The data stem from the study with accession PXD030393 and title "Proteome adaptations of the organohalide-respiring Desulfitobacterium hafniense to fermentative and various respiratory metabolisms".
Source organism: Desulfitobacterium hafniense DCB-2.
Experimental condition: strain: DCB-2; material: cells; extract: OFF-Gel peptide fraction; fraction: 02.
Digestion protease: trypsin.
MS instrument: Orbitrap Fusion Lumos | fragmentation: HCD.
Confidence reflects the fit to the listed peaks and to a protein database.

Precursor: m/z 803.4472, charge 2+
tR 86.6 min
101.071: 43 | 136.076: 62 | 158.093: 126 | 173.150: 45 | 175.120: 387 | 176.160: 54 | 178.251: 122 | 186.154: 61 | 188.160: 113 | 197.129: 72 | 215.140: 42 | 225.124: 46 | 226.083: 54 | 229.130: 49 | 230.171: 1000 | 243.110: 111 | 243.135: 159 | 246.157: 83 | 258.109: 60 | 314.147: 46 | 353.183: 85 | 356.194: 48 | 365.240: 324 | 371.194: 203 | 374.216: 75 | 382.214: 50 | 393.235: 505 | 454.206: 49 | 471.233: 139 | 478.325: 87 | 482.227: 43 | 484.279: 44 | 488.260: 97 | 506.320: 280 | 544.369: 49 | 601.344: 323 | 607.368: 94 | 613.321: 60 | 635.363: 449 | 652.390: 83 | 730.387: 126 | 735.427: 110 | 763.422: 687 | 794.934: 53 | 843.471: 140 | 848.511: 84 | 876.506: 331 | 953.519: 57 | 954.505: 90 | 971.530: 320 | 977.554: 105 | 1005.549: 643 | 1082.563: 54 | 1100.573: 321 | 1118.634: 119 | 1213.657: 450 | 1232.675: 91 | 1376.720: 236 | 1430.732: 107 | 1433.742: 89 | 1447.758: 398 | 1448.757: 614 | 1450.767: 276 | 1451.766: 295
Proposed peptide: [+229.1629]-YLEQLEINQAR
Match confidence: confident
Modifications: a TMT 6/10/11-plex tag on the N-terminus
Chemical formula: C68[13C]4H117N18[15N]O22
Theoretical neutral mass: 1604.8725 Da
Precursor error: +4.6 ppm
Explained intensity: 75%
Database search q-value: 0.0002
From protein: cysteine-S-conjugate beta-lyase (Dhaf_4223, B8FUG0)
Residues: 265-275
Neutral mass: 1604.880 Da
Order not shown by the fragments: none
Interpreted peaks:
101.071: 43 (immonium Q) | 136.076: 62 (immonium Y) | 158.093: 126 (y1-NH3+) | 173.150: 45 (unassigned) | 175.120: 387 (y1+) | 176.160: 54 (unassigned) | 178.251: 122 (unassigned) | 186.154: 61 (unassigned) | 188.160: 113 (unassigned) | 197.129: 72 (unassigned) | 215.140: 42 (internal LE-CO) | 225.124: 46 (internal LE-H2O) | 226.083: 54 (unassigned) | 229.130: 49 (y2-NH3+) | 230.171: 1000 (tag ion) | 243.110: 111 (internal NQ) | 243.135: 159 (internal LE) | 246.157: 83 (y2+) | 258.109: 60 (internal EQ) | 314.147: 46 (internal NQA) | 353.183: 85 (internal LEQ-H2O) | 356.194: 48 (internal INQ) | 365.240: 324 (a1+) | 371.194: 203 (internal LEQ) | 374.216: 75 (y3+) | 382.214: 50 (unassigned) | 393.235: 505 (b1+) | 454.206: 49 (unassigned) | 471.233: 139 (y4-NH3+) | 478.325: 87 (a2+) | 482.227: 43 (unassigned) | 484.279: 44 (internal LEQL) | 488.260: 97 (y4+) | 506.320: 280 (b2+) | 544.369: 49 (unassigned) | 601.344: 323 (y5+) | 607.368: 94 (a3+) | 613.321: 60 (unassigned) | 635.363: 449 (b3+) | 652.390: 83 (unassigned) | 730.387: 126 (y6+) | 735.427: 110 (a4+) | 763.422: 687 (b4+) | 794.934: 53 (prec-NH3++) | 843.471: 140 (y7+) | 848.511: 84 (a5+) | 876.506: 331 (b5+) | 953.519: 57 (y8-H2O+) | 954.505: 90 (y8-NH3+) | 971.530: 320 (y8+) | 977.554: 105 (a6+) | 1005.549: 643 (b6+) | 1082.563: 54 (y9-H2O+) | 1100.573: 321 (y9+) | 1118.634: 119 (b7+) | 1213.657: 450 (y10+) | 1232.675: 91 (b8+) | 1376.720: 236 (unassigned) | 1430.732: 107 (unassigned) | 1433.742: 89 (unassigned) | 1447.758: 398 (unassigned) | 1448.757: 614 (unassigned) | 1450.767: 276 (unassigned) | 1451.766: 295 (unassigned)